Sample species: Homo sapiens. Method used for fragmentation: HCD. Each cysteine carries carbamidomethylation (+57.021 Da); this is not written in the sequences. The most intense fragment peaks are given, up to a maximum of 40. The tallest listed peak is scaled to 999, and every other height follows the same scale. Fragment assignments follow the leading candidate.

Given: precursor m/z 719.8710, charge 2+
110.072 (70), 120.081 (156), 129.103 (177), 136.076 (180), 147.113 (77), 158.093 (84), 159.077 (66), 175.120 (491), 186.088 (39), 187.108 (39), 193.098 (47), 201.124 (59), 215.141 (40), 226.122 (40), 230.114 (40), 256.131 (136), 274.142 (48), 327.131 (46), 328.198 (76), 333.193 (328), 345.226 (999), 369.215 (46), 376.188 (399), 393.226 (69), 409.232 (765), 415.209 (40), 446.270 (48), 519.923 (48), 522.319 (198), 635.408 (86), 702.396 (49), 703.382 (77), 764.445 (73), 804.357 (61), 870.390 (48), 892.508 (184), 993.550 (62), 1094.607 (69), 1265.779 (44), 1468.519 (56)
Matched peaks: y1+ (175.120), y3+ (409.232), y4+ (522.319), y5+ (635.408), y6+ (764.445), y7+ (892.508), y8+ (993.550), y9+ (1094.607), b8+ (804.357), y1-NH3+ (158.093), b4-H2O+ (327.131), a2+ (159.077), internal ASA (230.114), internal ATT-H2O (256.131), internal ATT (274.142), imm. H (110.072)
Peptide candidates: {"N[+0.9840]ASATTQEIIPHR": "very high, 99%"}
Modified residues: deamidation on N1 | Precursor mass error: +4.3 ppm | Species: Homo sapiens | Residues whose order the peaks leave open: N1-A4, P11-H12